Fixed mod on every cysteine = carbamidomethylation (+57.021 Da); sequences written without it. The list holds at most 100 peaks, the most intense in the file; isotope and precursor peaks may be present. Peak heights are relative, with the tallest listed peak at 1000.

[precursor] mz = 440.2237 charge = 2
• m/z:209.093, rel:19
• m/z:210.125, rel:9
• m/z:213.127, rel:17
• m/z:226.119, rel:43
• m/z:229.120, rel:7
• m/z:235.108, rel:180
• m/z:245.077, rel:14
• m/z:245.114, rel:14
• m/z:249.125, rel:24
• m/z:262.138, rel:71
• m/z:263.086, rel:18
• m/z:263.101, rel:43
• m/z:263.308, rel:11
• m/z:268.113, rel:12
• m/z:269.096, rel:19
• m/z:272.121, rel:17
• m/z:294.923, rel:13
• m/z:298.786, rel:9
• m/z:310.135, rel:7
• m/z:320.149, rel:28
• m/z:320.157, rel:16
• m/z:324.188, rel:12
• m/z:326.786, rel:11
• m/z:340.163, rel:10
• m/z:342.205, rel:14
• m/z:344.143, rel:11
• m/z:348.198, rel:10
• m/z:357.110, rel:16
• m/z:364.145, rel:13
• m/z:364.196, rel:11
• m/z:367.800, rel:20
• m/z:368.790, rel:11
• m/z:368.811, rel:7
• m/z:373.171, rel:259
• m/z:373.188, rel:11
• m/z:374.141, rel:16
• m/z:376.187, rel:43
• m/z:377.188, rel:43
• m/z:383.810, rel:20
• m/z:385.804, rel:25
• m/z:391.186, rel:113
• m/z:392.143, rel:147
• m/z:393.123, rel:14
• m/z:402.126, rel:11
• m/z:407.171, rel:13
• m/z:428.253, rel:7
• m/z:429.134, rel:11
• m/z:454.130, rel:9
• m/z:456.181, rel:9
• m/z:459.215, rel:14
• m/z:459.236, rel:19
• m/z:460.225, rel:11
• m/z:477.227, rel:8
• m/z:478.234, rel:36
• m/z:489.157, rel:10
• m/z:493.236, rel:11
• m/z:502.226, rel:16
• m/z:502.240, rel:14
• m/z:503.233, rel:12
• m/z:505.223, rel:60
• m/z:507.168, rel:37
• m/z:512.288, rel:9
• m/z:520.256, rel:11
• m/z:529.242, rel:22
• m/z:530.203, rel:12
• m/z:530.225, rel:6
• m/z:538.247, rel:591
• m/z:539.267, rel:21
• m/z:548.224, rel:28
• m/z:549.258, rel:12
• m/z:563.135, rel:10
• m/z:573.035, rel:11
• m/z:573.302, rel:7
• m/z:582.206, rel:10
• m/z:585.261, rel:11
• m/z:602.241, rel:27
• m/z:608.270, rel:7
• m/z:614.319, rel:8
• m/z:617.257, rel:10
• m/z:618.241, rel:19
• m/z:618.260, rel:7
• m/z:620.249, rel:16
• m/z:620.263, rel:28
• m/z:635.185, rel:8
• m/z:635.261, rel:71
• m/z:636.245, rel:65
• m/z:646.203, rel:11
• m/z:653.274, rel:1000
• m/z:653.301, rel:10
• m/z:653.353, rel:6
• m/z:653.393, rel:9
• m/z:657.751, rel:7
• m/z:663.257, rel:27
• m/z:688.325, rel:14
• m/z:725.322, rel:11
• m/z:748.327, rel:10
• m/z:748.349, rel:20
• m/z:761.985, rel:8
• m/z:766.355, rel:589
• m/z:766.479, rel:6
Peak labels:
262.138 y2
538.247 y4
653.274 y5
766.355 y6
245.114 y2-NH3
373.171 y3-H2O
635.261 y5-H2O
636.245 y5-NH3
748.349 y6-H2O
324.188 b3-H2O
235.108 int(DF-CO)
245.077 int(ED)
263.101 int(DF)
376.187 int(LDF)
392.143 int(DFE)
505.223 int(LDFE)
507.168 int(DFED)
Call: LLDFEDK
Match confidence: 99%
Calculated mass: 878.4385 Da; Precursor error: -6.5 ppm; Bonds covered: 4 of 6; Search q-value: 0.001; Protein's organism: Bos taurus

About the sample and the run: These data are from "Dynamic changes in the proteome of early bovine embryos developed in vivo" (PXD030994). Origin (species): Bos taurus. Conditions of this sample: strain: Holstein (donor dams); material: pooled embryos; setting: developed in vivo; time: blastocyst. Proteins were cut into peptides with trypsin. The mass spectrometer was timsTOF Pro.